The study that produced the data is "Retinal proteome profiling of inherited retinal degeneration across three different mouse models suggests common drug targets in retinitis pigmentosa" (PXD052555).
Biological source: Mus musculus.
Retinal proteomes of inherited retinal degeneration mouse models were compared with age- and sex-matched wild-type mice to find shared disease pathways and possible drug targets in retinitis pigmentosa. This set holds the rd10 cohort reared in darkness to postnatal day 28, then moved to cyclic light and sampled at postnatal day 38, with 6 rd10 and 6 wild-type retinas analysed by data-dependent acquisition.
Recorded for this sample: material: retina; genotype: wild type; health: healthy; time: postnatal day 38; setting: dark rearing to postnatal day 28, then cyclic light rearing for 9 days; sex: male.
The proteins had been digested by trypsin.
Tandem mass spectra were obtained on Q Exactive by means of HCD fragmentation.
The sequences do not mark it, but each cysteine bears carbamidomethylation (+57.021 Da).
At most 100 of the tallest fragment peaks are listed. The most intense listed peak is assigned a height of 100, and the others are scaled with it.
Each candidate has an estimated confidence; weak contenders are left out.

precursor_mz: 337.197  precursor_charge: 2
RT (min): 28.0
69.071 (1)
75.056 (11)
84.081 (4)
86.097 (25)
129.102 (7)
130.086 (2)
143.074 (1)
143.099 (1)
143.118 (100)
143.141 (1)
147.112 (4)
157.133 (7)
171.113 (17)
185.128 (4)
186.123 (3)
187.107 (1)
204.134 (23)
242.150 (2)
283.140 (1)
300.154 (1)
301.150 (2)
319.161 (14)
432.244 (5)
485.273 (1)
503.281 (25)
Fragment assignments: 147.112 [y(1)]; 204.134 [y(2)]; 319.161 [y(3)]; 432.244 [y(4)]; 503.281 [y(5)]; 171.113 [b(2)]; 242.150 [b(3)]; 129.102 [y(1)-H2O]; 130.086 [y(1)-NH3]; 186.123 [y(2)-H2O]; 187.107 [y(2)-NH3]; 301.150 [y(3)-H2O]; 485.273 [y(5)-H2O]; 143.118 [a(2)]; 157.133 [int. IA-CO]; 185.128 [int. IA]; 300.154 [int. ALD]; 84.081 [K-NH3 immonium]; 86.097 [L/I immonium]
Candidate: GIALDGK
Match confidence: likely, 70%
Could also be: GLALDGK (long shot, 30%)
Leucine and isoleucine cannot be told apart here.